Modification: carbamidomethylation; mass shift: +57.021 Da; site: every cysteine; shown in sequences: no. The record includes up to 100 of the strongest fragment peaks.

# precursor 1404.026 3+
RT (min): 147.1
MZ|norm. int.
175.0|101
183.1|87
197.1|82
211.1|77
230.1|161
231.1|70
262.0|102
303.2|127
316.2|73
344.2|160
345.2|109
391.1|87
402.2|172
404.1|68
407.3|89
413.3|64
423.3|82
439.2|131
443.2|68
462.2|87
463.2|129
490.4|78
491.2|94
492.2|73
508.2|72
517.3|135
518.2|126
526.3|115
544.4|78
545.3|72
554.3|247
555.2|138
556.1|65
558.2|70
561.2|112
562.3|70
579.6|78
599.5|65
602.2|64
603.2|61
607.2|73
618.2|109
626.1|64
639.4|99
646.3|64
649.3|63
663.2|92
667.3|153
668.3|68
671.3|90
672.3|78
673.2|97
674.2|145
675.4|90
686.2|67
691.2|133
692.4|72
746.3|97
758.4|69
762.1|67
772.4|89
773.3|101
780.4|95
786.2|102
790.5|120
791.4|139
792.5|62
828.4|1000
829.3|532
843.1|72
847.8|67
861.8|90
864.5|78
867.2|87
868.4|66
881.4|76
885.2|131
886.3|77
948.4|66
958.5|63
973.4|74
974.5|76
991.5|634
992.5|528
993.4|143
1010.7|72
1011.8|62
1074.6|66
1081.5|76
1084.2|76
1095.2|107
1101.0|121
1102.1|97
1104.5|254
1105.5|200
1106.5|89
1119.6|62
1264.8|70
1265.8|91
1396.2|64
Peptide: M[Oxidation]GSDTYDVTDPVIPILDDILTEAADTTNIIYPLTDVQR [probable]
PTMs: oxidation on M1
Elemental formula: C184H293N43O67S
Monoisotopic mass: 4209.0563 Da
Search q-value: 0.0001
Source protein: Putative virion structural protein 9 (SPN3US_0082, G5DEH5)
Location: 602-639
Taxon: Salmonella phage
Observed mass: 4209.056 Da
Order taken from the database: M1-T5, T9-I29, P32-L33
Peak assignments: y_1 175.0, y_2 303.2, y_3 402.2, b_5 508.2, y_4 517.3, y_5 618.2, b_6 671.3, b_7 786.2, y_7 828.4, y_7 13C 829.3, b_8 885.2, b_8 13C 886.3, y_8-18 973.4, y_8-17 974.5, y_8 991.5, y_9 1104.5, y_9 13C 1105.5

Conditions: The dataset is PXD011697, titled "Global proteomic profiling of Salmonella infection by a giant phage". This one is from Salmonella phage SPN3US. The sample: material: cells; medium: M9CA medium with glucose. Proteolysis: trypsin. Mass spectrometer: Orbitrap Fusion Lumos. Fragment tolerance: 0.5 m/z.